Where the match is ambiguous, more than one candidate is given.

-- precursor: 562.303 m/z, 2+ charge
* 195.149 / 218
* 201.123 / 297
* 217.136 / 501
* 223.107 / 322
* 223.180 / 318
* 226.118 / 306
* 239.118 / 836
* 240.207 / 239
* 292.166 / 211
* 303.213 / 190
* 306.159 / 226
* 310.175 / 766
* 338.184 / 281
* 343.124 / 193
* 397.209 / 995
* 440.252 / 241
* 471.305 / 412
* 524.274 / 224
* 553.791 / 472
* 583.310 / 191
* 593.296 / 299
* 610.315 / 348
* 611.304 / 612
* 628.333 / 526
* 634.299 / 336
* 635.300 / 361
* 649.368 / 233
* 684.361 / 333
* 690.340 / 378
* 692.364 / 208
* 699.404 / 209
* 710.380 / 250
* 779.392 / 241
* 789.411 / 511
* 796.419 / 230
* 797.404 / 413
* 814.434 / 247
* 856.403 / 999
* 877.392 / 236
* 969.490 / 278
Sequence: (+26.02)-KIGDTSVSYK (0.90)
Intensity explained: 53%; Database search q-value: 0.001; Neutral mass: 1122.591 Da; Order not shown by the fragments: G3-D4, Y9-K10
Labelled peaks: 240.207 is a2, 292.166 is y2-H2O, 306.159 is b6-NH3(2+), 310.175 is y2, 397.209 is y3, 440.252 is b4, 524.274 is b5-NH3, 553.791 is precursor-NH3(2+), 583.310 is y5, 610.315 is b6-H2O, 611.304 is b6-NH3, 628.333 is b6, 684.361 is y6, 710.380 is b7-NH3, 796.419 is b8-H2O, 797.404 is b8-NH3, 814.434 is b8, 856.403 is y8, 969.490 is y9

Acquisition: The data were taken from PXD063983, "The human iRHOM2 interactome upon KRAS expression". The sample comes from Homo sapiens. The sample: material: cells (anti-HA immunoprecipitate); genotype: HA-iRhom2 wild type; treatment: GFP control; medium: DMEM high glucose with 10% FBS; extract: anti-HA pull-down, on-bead tryptic digest. Enzyme: trypsin. Acquired on Q Exactive with HCD.